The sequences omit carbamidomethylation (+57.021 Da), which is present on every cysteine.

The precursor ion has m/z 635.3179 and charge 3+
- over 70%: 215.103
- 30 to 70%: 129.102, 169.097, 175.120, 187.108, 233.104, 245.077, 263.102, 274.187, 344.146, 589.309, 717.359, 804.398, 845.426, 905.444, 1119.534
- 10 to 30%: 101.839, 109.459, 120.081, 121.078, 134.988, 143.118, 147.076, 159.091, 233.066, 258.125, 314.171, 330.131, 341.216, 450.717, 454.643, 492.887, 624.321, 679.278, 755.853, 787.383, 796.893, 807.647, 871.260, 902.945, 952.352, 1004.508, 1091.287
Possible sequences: {"VDVDEVKDVTSQWEVR": "99%"}
Molecular formula: C82H130N22O30
Calculated monoisotopic mass: 1902.9323 Da
Precursor mass error: -0.2 ppm
Explained intensity: 60%
Bonds covered: 12 of 15
Protein: Thioredoxin domain-containing protein (LOC112292720, A0A7I4D2L6)
Location: 100-115
Observed mass: 1902.932 Da
Residues the ladder does not order: D4-V6, W13-E14
Fragment matches:
175.12  y1
274.19  y2
589.31  y4
717.36  y5
804.40  y6
905.44  y7
1004.51  y8
1119.53  y9
624.32  y10++
845.43  y14++
902.95  y15++
215.10  b2
314.17  b3
450.72  b8++
787.38  y6-NH3
187.11  a2
245.08  int(DE)
330.13  int(DVD)
344.15  int(VDE)
159.09  W immonium

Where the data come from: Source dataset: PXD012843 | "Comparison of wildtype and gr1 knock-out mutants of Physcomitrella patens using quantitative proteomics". organism=Physcomitrium patens. Sample details: material: protonema; treatment: low light; mixed genotypes: wild type background (plastid roGFP2 sensor line) and gr1 knockout. The protease used was trypsin. Measured on Q Exactive (HCD).